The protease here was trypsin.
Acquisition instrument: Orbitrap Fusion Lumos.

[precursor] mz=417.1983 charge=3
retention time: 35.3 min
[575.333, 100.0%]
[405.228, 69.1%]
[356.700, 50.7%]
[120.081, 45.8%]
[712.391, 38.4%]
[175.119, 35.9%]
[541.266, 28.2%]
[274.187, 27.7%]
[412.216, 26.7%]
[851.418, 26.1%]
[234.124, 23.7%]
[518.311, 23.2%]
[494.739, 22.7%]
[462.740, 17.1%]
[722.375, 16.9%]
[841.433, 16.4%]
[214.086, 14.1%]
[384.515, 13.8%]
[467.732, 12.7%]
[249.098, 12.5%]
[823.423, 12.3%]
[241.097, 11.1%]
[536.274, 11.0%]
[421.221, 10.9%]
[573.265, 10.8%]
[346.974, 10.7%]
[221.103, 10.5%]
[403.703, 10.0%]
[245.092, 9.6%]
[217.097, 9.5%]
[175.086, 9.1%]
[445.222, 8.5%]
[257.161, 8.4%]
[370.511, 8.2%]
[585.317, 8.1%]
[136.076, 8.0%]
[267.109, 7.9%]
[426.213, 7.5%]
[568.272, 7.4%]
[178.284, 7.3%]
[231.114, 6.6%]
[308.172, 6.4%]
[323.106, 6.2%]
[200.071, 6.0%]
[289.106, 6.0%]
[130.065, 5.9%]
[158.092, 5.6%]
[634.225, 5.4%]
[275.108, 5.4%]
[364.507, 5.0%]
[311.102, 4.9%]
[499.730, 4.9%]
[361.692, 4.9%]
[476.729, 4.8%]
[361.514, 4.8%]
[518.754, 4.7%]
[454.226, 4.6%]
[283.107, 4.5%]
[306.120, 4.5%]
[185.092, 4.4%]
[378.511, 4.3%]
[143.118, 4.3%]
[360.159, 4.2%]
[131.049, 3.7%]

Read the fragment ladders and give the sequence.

Neutral precursor mass: 1248.573 Da, from m/z 417.1983 at charge 3+.

Series: y; read from: C-terminus; start: water plus a proton (19.018):
y1 175.119: +156.101 = R
y2 274.187: +99.068 = V
y3 405.228: +131.041 = M
y4 518.311: +113.083 = L/I
y5 575.333: +57.022 = G
y6 712.391: +137.058 = H
y7 841.433: +129.042 = E
Subtracting the last y ion from MH+: 408.15 = an open gap

That gives <gap 408.15>EHGLMVR; these steps do not settle the rest. Read L as L or I.

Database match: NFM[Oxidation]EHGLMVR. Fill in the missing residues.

NFM[Oxidation] accounts for the 408.15 gap (calc. 408.147).
Total: 1248.574 Da calculated, 1248.573 Da from the precursor.

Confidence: near certain
Matched peaks:
  175.12 y1
  274.19 y2
  405.23 y3
  518.31 y4
  575.33 y5
  712.39 y6
  356.70 y6(2+)
  841.43 y7
  421.22 y7(2+)
  494.74 y8(2+)
  568.27 y9(2+)
  158.09 y1-NH3
  257.16 y2-NH3
  823.42 y7-H2O
  412.22 y7-H2O(2+)
  462.74 y8-CH4SO(2+)
  536.27 y9-CH4SO(2+)
  245.09 b2-NH3
  234.12 a2
  249.10 EH-H2O internal
  267.11 EH internal
  308.17 HGL internal
  120.08 immonium F